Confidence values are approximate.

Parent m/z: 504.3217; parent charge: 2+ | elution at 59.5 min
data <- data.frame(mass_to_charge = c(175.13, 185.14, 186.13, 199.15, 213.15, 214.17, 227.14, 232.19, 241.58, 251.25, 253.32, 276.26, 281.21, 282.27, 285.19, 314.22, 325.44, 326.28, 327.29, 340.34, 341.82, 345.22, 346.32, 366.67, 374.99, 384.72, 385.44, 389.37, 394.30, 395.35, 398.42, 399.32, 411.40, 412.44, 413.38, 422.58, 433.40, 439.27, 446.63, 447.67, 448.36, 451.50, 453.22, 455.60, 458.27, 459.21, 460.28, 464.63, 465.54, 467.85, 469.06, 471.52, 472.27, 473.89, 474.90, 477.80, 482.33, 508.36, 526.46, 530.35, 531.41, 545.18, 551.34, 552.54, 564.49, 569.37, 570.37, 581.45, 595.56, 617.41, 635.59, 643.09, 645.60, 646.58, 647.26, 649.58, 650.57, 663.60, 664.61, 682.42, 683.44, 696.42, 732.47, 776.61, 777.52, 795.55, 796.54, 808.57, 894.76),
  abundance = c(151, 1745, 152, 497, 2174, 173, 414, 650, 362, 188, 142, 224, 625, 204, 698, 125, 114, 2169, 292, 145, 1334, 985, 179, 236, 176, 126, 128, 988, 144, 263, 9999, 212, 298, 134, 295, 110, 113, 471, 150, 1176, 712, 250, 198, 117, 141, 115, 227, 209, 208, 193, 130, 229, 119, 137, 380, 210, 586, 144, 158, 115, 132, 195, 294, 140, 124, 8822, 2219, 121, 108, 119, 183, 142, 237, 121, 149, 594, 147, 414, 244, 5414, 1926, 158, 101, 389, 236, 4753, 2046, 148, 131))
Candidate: LVILSHLGR (almost certain, 99%)
PTMs: none | Chemical formula: C46H82N14O11 | Theoretical neutral mass: 1006.6287 Da | Share of listed intensity explained: 78% | Backbone bonds with an ion: 7 of 8 | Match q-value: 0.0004 | Protein match: Phosphoglycerate kinase (pgk, Q7WZ28) | Species: Mesomycoplasma hyopneumoniae | Precursor neutral mass: 1006.629 Da | Order not fixed by the main ion series: G8-R9
Annotation: a2 at 185.14 | b2 at 213.15 | y2 at 232.19 | y5++ at 285.19 | b3 at 326.28 | y6++ at 341.82 | y3 at 345.22 | y7++ at 398.42 | a4 at 411.40 | b4 at 439.27 | y8++ at 447.67 | y4 at 482.33 | y5-H2O at 551.34 | y5-H2O iso1 at 552.54 | y5 at 569.37 | y5 iso1 at 570.37 | b6-H2O at 645.60 | b6-H2O iso1 at 646.58 | b6 at 663.60 | y6 at 682.42 | y6 iso1 at 683.44 | b7 at 776.61 | y7 at 795.55 | y7 iso1 at 796.54

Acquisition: The study covers Mesomycoplasma hyopneumoniae 232 and Mycoplasma feriruminatoris. Washed cell pellets lysed in urea or SDS (FASP) buffer, reduced, alkylated, digested with Lys-C then trypsin, C18 desalted; nanoLC C18 120 min gradient on LTQ-Orbitrap Velos Pro, positive DDA top-20 CID. Conditions of this sample: strain: 232; material: cells; medium: Hayflick medium without glucose with 0.5% sodium pyruvate; time: 48 h growth. Enzyme: trypsin. Acquisition details: instrument LTQ Orbitrap Velos, fragmentation CID. Fragments were measured at unit resolution, so match them within 0.5 m/z.